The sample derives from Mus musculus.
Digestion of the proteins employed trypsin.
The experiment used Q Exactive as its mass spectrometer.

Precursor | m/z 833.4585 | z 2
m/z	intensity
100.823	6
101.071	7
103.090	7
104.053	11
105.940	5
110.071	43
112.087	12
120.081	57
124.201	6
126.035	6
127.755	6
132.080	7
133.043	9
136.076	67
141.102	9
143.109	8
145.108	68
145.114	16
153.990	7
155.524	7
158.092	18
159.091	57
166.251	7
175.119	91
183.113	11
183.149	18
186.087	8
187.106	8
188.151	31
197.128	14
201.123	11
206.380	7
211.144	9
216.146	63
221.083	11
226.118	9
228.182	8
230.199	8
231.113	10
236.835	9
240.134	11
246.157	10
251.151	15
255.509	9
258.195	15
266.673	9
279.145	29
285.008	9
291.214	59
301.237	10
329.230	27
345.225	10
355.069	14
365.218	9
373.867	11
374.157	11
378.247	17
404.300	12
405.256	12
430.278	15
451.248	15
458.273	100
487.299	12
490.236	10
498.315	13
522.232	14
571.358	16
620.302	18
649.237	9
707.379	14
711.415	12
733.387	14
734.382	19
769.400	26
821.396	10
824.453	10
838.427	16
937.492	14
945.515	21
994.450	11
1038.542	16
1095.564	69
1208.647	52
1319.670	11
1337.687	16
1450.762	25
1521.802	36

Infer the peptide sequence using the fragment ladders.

The precursor ion at m/z 833.4585 carries charge 2+, so its neutral mass is 1664.902 Da.

The y series goes from the C-terminus, and its starting value is water plus a proton (19.018):
y1 175.119: +156.101 = R
y2 246.157: +71.038 = A
y 707.379: +461.222 = a gap that this step does not resolve
y 838.427: +131.048 = M
y 937.492: +99.065 = V
y 1038.542: +101.050 = T
y 1095.564: +57.022 = G
y 1208.647: +113.083 = L/I
y 1337.687: +129.040 = E
y 1450.762: +113.075 = L/I
Remaining mass between the last y ion and MH+: 215.15 = A with the terminal +144.10

b series, read from the N-terminus, beginning at a proton (1.007):
b1 216.146: +215.139 = A with the terminal +144.10
b2 329.230: +113.084 = L/I
b3 458.273: +129.043 = E
b4 571.358: +113.085 = L/I

Sequence with mass gaps: (itraq4)-ALELGTVM<gap 461.222>AR. L is written for L/I.

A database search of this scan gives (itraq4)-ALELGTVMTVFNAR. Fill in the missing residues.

- TVFN: calculated 461.227, observed 461.222
Whole peptide: calculated 1664.904 Da, measured 1664.902.

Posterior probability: 99%
Labelled peaks:
175.119 y1
246.157 y2
707.379 y6
838.427 y7
937.492 y8
1038.542 y9
1095.564 y10
1208.647 y11
1337.687 y12
1450.762 y13
216.146 b1
329.230 b2
458.273 b3
571.358 b4
158.092 y1-NH3
490.236 y4-NH3
821.396 y7-NH3
1319.670 y12-H2O
711.415 b6-H2O
188.151 a1
301.237 a2
430.278 a3
824.453 p-H2O++
183.113 internal TV-H2O
186.087 internal NA
201.123 internal TV
104.053 M immonium
112.087 R-NH3 immonium
120.081 F immonium
145.108 intact tag